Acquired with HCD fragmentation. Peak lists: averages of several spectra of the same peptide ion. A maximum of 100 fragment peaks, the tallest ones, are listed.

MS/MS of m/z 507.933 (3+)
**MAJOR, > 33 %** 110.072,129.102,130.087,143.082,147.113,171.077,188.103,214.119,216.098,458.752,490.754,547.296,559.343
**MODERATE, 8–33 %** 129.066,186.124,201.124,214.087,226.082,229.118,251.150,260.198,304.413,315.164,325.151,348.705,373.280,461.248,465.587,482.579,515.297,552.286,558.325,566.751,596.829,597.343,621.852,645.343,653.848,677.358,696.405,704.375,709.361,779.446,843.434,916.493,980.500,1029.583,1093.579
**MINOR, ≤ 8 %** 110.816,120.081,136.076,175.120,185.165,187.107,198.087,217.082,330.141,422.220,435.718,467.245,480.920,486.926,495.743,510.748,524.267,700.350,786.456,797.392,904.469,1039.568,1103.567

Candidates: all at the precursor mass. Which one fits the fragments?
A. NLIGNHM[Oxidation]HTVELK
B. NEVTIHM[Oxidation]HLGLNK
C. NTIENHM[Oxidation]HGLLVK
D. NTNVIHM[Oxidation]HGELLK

Select D (NTNVIHM[Oxidation]HGELLK). b and y ions matched in the spectrum: 3 for A, 2 for B, 4 for C and 17 for D.

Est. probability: 99%
Peaks accounted for: imm(H) (110.072) | y1-H2O (129.102) | y1-NH3 (130.087) | y1 (147.113) | int. NV-CO (186.124) | a2 (188.103) | b2-H2O (198.087) | int. NV (214.119) | b2 (216.098) | int. IH (251.150) | y2 (260.198) | int. TNV (315.164) | b3 (330.141) | y6++ (348.705) | y3 (373.280) | y7++ (422.220) | y8-CH4SO++ (458.752) | y8++ (490.754) | y9-CH4SO++ (515.297) | y9++ (547.296) | y5 (559.343) | b10-NH3++ (566.751) | y10++ (596.829) | y11-CH4SO++ (621.852) | y11-NH3++ (645.343) | y11++ (653.848) | y6 (696.405) | y12++ (704.375) | y7-CH4SO (779.446) | y7 (843.434) | y8-CH4SO (916.493) | y8 (980.500) | y9-CH4SO (1029.583) | y9 (1093.579)